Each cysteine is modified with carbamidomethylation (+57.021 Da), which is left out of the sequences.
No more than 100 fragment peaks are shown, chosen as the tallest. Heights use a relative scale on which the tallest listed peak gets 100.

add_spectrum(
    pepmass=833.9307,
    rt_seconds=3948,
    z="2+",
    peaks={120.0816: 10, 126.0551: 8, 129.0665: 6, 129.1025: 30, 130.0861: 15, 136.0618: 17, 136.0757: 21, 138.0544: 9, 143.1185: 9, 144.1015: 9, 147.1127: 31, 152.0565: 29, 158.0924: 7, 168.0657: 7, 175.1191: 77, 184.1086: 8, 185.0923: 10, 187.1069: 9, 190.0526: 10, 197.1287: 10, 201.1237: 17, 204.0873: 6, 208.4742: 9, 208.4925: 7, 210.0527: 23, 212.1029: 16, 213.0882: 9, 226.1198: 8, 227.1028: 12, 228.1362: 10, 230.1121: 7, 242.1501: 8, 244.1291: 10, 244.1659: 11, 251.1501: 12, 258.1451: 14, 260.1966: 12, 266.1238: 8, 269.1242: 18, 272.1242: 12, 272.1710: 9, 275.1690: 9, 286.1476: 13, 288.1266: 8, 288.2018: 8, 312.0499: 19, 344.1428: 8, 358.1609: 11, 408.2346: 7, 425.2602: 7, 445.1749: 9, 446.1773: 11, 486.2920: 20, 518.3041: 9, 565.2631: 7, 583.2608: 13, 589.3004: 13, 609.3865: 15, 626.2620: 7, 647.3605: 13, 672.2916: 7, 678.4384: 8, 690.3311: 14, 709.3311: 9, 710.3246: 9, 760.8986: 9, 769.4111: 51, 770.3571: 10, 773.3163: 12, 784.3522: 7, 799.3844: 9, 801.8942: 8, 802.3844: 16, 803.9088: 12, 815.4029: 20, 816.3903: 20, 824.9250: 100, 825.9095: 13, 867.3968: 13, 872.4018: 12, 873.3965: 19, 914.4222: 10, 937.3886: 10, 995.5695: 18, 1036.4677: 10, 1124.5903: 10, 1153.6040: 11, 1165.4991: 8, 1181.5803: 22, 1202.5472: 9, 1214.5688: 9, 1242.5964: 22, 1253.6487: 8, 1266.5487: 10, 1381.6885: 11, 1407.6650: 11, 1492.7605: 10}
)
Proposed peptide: ERQEEAVSEAIHLR
Match confidence: almost certain, 99%
Formula: C69H115N23O25
Share of listed intensity explained: 32%
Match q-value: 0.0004
Organism: Caenorhabditis elegans
Observed mass: 1665.847 Da
Marked peaks: 158.0924: y1-NH3+ | 175.1191: y1+ | 258.1451: int. AVS | 269.1242: b2-NH3+ | 286.1476: b2+ | 288.2018: y2+ | 408.2346: y3-NH3+ | 425.2602: y3+ | 565.2631: b10++ | 609.3865: y5+ | 672.2916: b5+ | 690.3311: b12++ | 760.8986: y13-NH3++ | 769.4111: y13++ | 824.9250: p-H2O++ | 995.5695: y9+ | 1124.5903: y10+ | 1242.5964: b11+ | 1253.6487: y11+ | 1381.6885: y12+ | 1492.7605: b13+

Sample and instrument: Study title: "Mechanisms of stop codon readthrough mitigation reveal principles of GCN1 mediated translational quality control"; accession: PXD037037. Organisms in this study: Caenorhabditis elegans and Homo sapiens. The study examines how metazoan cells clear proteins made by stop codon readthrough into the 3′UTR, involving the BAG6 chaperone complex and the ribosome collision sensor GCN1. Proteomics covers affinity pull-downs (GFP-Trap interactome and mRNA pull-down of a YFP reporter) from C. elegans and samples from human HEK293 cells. Proteolysis: trypsin. Spectra were recorded on Q Exactive HF using HCD fragmentation.